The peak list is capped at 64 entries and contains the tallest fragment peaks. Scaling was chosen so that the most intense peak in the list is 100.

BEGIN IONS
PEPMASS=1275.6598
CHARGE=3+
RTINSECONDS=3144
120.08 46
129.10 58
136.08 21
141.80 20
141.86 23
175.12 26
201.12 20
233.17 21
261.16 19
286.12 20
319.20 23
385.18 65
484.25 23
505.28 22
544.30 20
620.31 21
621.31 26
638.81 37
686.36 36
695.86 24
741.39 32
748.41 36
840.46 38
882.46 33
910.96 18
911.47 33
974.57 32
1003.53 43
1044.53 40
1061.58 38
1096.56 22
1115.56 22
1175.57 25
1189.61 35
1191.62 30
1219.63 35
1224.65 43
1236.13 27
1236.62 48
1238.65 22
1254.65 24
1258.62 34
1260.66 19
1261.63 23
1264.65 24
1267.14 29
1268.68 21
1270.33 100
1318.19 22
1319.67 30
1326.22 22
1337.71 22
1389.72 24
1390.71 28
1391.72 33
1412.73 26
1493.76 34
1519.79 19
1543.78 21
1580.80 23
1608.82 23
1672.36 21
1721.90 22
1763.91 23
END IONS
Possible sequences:
- NGNVVKEVYGDTIFVNAEINESLESELLKDLNMK (confidence 90%)
Calculated mass: 3823.9190 Da; Mass error: +10.1 ppm; Explained intensity: 36%; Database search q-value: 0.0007
Explained peaks: 505.28 y4, 620.31 y5, 748.41 y6, 974.57 y8, 1319.67 y11, 1519.79 y13, 286.12 b3, 385.18 b4, 484.25 b5, 741.39 b7, 840.46 b8, 1003.53 b9, 1175.57 b11, 638.81 b12++, 1389.72 b13, 910.96 b17++, 129.10 y1-H2O, 1258.62 b12-H2O, 686.36 b13-H2O++, 120.08 Imm-F, 136.08 Imm-Y

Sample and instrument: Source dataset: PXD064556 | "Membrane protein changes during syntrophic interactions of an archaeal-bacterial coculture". Species listed for the study: Nitratidesulfovibrio vulgaris str. Hildenborough and Methanococcus maripaludis S2. The sample: material: whole cells; medium: CCMA medium, anaerobic, 37 °C; time: stationary phase. Digestion of the proteins employed trypsin. Which instrument and fragmentation? Orbitrap Exploris 480 and HCD.